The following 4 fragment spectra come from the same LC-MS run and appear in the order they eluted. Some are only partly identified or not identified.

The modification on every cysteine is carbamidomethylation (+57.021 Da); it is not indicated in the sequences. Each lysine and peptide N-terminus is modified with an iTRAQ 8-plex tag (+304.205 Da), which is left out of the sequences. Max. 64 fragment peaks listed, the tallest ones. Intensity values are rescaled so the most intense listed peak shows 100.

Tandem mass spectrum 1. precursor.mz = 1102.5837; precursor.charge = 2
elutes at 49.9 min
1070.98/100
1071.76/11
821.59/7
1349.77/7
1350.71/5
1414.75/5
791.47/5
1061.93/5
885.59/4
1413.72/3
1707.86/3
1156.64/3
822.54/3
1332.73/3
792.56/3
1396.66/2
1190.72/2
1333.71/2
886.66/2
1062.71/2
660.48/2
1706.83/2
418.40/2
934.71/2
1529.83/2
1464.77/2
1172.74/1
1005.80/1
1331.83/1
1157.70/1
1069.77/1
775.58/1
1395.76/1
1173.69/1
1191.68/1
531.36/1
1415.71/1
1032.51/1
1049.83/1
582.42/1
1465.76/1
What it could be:
#1 ILEDQESALPAAM[+31.9898]VQPR 0.35
Measured neutral mass: 2203.153 Da
Annotated peaks:
1070.98/100 <unassigned>
1071.76/11 <unassigned>
821.59/7 <unassigned>
1349.77/7 <unassigned>
1350.71/5 <unassigned>
1414.75/5 <unassigned>
791.47/5 <unassigned>
1061.93/5 <unassigned>
885.59/4 <b5-H2O>
1413.72/3 <unassigned>
1707.86/3 <unassigned>
1156.64/3 <unassigned>
822.54/3 <unassigned>
1332.73/3 <unassigned>
792.56/3 <unassigned>
1396.66/2 <unassigned>
1190.72/2 <b8>
1333.71/2 <unassigned>
886.66/2 <unassigned>
1062.71/2 <unassigned>
660.48/2 <unassigned>
1706.83/2 <unassigned>
418.40/2 <unassigned>
934.71/2 <unassigned>
1529.83/2 <unassigned>
1464.77/2 <unassigned>
1172.74/1 <unassigned>
1005.80/1 <unassigned>
1331.83/1 <unassigned>
1157.70/1 <unassigned>
1069.77/1 <unassigned>
775.58/1 <unassigned>
1395.76/1 <unassigned>
1173.69/1 <unassigned>
1191.68/1 <b8 M+1>
531.36/1 <unassigned>
1415.71/1 <unassigned>
1032.51/1 <unassigned>
1049.83/1 <unassigned>
582.42/1 <unassigned>
1465.76/1 <unassigned>

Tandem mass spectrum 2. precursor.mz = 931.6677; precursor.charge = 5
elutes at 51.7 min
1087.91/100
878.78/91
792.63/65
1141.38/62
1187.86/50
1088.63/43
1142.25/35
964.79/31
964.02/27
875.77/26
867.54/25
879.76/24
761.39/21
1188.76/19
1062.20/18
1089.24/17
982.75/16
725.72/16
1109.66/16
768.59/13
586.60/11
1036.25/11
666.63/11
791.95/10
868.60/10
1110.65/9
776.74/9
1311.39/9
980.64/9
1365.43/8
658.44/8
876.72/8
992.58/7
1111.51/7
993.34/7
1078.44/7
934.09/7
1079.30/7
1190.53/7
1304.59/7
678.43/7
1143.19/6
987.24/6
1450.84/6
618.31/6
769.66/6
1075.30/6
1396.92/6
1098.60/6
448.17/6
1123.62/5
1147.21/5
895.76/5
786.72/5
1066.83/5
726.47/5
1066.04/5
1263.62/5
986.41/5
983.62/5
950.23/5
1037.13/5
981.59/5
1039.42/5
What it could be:
#1 ANYDVLESQKGIGM[+15.9949]NEPLVDCEGYP[+15.9949]RADVDLYQVR 0.25
#2 ANYDVLESQKGIGM[+15.9949]NEP[+15.9949]LVDCEGYPRADVDLYQVR 0.10
These differ only in where the modification sits.
Measured neutral mass: 4653.302 Da
Annotated peaks for the leading candidate:
1087.91/100 <unassigned>
878.78/91 <unassigned>
792.63/65 <unassigned>
1141.38/62 <y19++>
1187.86/50 <b16++>
1088.63/43 <unassigned>
1142.25/35 <unassigned>
964.79/31 <unassigned>
964.02/27 <b12++>
875.77/26 <unassigned>
867.54/25 <b5>
879.76/24 <unassigned>
761.39/21 <y19+++>
1188.76/19 <unassigned>
1062.20/18 <unassigned>
1089.24/17 <unassigned>
982.75/16 <unassigned>
725.72/16 <unassigned>
1109.66/16 <b7>
768.59/13 <b4>
586.60/11 <unassigned>
1036.25/11 <y17++>
666.63/11 <unassigned>
791.95/10 <unassigned>
868.60/10 <b5 M+1>
1110.65/9 <b7 M+1>
776.74/9 <unassigned>
1311.39/9 <unassigned>
980.64/9 <b6>
1365.43/8 <unassigned>
658.44/8 <unassigned>
876.72/8 <unassigned>
992.58/7 <b13++>
1111.51/7 <unassigned>
993.34/7 <unassigned>
1078.44/7 <y9>
934.09/7 <unassigned>
1079.30/7 <unassigned>
1190.53/7 <unassigned>
1304.59/7 <unassigned>
678.43/7 <y5>
1143.19/6 <unassigned>
987.24/6 <unassigned>
1450.84/6 <unassigned>
618.31/6 <unassigned>
769.66/6 <b4 M+1>
1075.30/6 <unassigned>
1396.92/6 <unassigned>
1098.60/6 <unassigned>
448.17/6 <unassigned>
1123.62/5 <unassigned>
1147.21/5 <unassigned>
895.76/5 <unassigned>
786.72/5 <unassigned>
1066.83/5 <unassigned>
726.47/5 <unassigned>
1066.04/5 <unassigned>
1263.62/5 <unassigned>
986.41/5 <unassigned>
983.62/5 <unassigned>
950.23/5 <unassigned>
1037.13/5 <unassigned>
981.59/5 <b6 M+1>
1039.42/5 <unassigned>

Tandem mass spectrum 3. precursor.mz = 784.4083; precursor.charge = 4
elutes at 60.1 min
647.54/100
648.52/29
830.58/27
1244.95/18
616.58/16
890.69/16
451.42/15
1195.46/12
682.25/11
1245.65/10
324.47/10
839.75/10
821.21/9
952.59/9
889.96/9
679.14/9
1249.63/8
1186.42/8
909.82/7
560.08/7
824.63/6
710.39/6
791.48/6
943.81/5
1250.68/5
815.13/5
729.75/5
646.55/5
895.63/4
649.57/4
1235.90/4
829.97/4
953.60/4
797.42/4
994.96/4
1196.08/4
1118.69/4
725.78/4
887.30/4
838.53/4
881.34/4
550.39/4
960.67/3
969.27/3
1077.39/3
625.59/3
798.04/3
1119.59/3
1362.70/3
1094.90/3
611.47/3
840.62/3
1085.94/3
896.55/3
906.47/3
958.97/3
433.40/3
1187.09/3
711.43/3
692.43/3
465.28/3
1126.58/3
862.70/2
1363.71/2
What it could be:
#1 QFEENPSIISDLTGTSM[+15.9949]W[+31.9898]VPVK 0.40
Measured neutral mass: 3133.604 Da
Annotated peaks:
647.54/100 <y3>
648.52/29 <y3 M+1>
830.58/27 <b12-H2O++>
1244.95/18 <b19++>
616.58/16 <unassigned>
890.69/16 <unassigned>
451.42/15 <y1>
1195.46/12 <b18++>
682.25/11 <b9++>
1245.65/10 <unassigned>
324.47/10 <y3++>
839.75/10 <b12++>
821.21/9 <unassigned>
952.59/9 <b5>
889.96/9 <b13++>
679.14/9 <y9++>
1249.63/8 <b8>
1186.42/8 <unassigned>
909.82/7 <unassigned>
560.08/7 <unassigned>
824.63/6 <unassigned>
710.39/6 <unassigned>
791.48/6 <unassigned>
943.81/5 <y14++>
1250.68/5 <b8 M+1>
815.13/5 <unassigned>
729.75/5 <unassigned>
646.55/5 <unassigned>
895.63/4 <unassigned>
649.57/4 <unassigned>
1235.90/4 <unassigned>
829.97/4 <unassigned>
953.60/4 <b5 M+1>
797.42/4 <unassigned>
994.96/4 <unassigned>
1196.08/4 <unassigned>
1118.69/4 <b7-H2O>
725.78/4 <unassigned>
887.30/4 <y13++>
838.53/4 <b4>
881.34/4 <unassigned>
550.39/4 <y2>
960.67/3 <unassigned>
969.27/3 <b15++>
1077.39/3 <unassigned>
625.59/3 <unassigned>
798.04/3 <unassigned>
1119.59/3 <unassigned>
1362.70/3 <b9>
1094.90/3 <unassigned>
611.47/3 <unassigned>
840.62/3 <unassigned>
1085.94/3 <unassigned>
896.55/3 <unassigned>
906.47/3 <unassigned>
958.97/3 <unassigned>
433.40/3 <unassigned>
1187.09/3 <unassigned>
711.43/3 <unassigned>
692.43/3 <b3-NH3>
465.28/3 <unassigned>
1126.58/3 <unassigned>
862.70/2 <unassigned>
1363.71/2 <b9 M+1>

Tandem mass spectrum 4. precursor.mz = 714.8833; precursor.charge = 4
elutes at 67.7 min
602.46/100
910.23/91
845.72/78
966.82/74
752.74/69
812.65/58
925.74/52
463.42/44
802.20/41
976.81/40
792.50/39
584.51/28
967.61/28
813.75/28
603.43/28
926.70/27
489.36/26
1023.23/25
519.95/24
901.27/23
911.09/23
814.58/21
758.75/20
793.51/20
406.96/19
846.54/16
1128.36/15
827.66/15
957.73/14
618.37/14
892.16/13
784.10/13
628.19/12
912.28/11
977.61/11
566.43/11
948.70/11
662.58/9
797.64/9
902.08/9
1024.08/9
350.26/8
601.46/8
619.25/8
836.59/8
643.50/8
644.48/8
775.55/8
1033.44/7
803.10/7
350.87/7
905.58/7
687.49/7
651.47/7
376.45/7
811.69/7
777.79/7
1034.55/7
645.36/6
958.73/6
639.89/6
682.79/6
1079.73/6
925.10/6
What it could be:
#1 ALLPLLLESSTESAAEISSNSLER plus a sodium ion in place of a proton (+21.982 Da), site not determined 0.90
Measured neutral mass: 2855.504 Da
Annotated peaks:
602.46/100 <b3>
910.23/91 <y17++>
845.72/78 <y16++>
966.82/74 <y18++>
752.74/69 <unassigned>
812.65/58 <b5>
925.74/52 <b6>
463.42/44 <b6++>
802.20/41 <y15++>
976.81/40 <b16++>
792.50/39 <y7>
584.51/28 <b3-H2O or b8++>
967.61/28 <unassigned>
813.75/28 <b5 M+1>
603.43/28 <b3 M+1>
926.70/27 <b6 M+1>
489.36/26 <b2>
1023.23/25 <y19++>
519.95/24 <unassigned>
901.27/23 <unassigned>
911.09/23 <unassigned>
814.58/21 <unassigned>
758.75/20 <y14++>
793.51/20 <y7 M+1>
406.96/19 <unassigned>
846.54/16 <unassigned>
1128.36/15 <y21++>
827.66/15 <unassigned>
957.73/14 <unassigned>
618.37/14 <y5>
892.16/13 <unassigned>
784.10/13 <unassigned>
628.19/12 <unassigned>
912.28/11 <unassigned>
977.61/11 <unassigned>
566.43/11 <unassigned>
948.70/11 <unassigned>
662.58/9 <unassigned>
797.64/9 <b12++>
902.08/9 <unassigned>
1024.08/9 <unassigned>
350.26/8 <unassigned>
601.46/8 <unassigned>
619.25/8 <unassigned>
836.59/8 <y16-H2O++>
643.50/8 <unassigned>
644.48/8 <unassigned>
775.55/8 <unassigned>
1033.44/7 <b17++>
803.10/7 <unassigned>
350.87/7 <unassigned>
905.58/7 <y8>
687.49/7 <y6-H2O>
651.47/7 <unassigned>
376.45/7 <b1>
811.69/7 <unassigned>
777.79/7 <unassigned>
1034.55/7 <unassigned>
645.36/6 <unassigned>
958.73/6 <unassigned>
639.89/6 <unassigned>
682.79/6 <unassigned>
1079.73/6 <y20++>
925.10/6 <unassigned>

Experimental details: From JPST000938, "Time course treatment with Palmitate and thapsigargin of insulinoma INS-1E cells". Sample from Rattus rattus. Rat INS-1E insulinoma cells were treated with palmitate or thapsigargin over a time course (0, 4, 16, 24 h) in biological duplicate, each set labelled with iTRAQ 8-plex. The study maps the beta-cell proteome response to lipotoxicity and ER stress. Proteins digested, iTRAQ 8-plex labelled, pooled, fractionated by liquid chromatography (fractions each run separately), analysed by LC-MS/MS on LTQ Orbitrap Velos. Sample conditions: material: INS-1E insulinoma cells; strain: INS-1E. Enzyme used for proteolysis: trypsin. Peptides were fragmented with CID and the spectra were recorded on LTQ Orbitrap Velos. Fragment masses are of low resolution, good to about 0.5 m/z.